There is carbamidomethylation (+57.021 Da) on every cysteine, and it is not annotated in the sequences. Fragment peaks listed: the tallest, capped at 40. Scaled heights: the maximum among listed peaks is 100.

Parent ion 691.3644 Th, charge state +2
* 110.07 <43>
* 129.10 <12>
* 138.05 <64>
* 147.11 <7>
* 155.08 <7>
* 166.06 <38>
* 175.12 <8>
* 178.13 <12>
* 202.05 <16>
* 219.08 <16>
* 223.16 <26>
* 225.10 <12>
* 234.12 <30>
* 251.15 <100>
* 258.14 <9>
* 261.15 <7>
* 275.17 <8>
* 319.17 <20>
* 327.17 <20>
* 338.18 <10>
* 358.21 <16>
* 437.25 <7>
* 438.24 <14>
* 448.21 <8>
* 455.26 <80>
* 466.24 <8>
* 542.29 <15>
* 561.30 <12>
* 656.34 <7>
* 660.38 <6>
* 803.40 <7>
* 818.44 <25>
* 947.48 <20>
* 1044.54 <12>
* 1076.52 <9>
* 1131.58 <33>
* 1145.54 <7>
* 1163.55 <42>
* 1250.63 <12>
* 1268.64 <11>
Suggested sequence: LHSGALFNSPPNK
Assignment confidence: 99%
Elemental formula: C62H96N18O18
Error: -0.5 ppm
Bonds covered: 11 of 12
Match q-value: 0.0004
Observed mass: 1380.714 Da
Cleavage: one end was not made by the enzyme
Order not shown by the fragments: G4-A5
Explained peaks: 110.07: imm. H; 129.10: y1-H2O; 147.11: y1; 223.16: a2; 225.10: int(HS); 251.15: b2; 261.15: y2; 338.18: b3; 358.21: y3; 437.25: y4-H2O; 438.24: y4-NH3; 455.26: y4; 466.24: b5; 542.29: y5; 656.34: y6; 803.40: y7; 1044.54: y10; 1131.58: y11; 1250.63: y12-H2O; 1268.64: y12

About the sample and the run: Organisms in this study: Spodoptera frugiperda and Trichoplusia ni. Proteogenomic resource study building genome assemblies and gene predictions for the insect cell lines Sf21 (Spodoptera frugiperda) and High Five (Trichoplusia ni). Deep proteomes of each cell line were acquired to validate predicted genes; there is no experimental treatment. Sample details: strain: Sf21; material: cells; extract: tryptic peptides, high pH reversed-phase prefractionated; method: MaxQuant Andromeda peak list, HCD FTMS. The digest was prepared with trypsin. Fragment m/z values are singly charged equivalents where a charge could be assigned, and as recorded otherwise.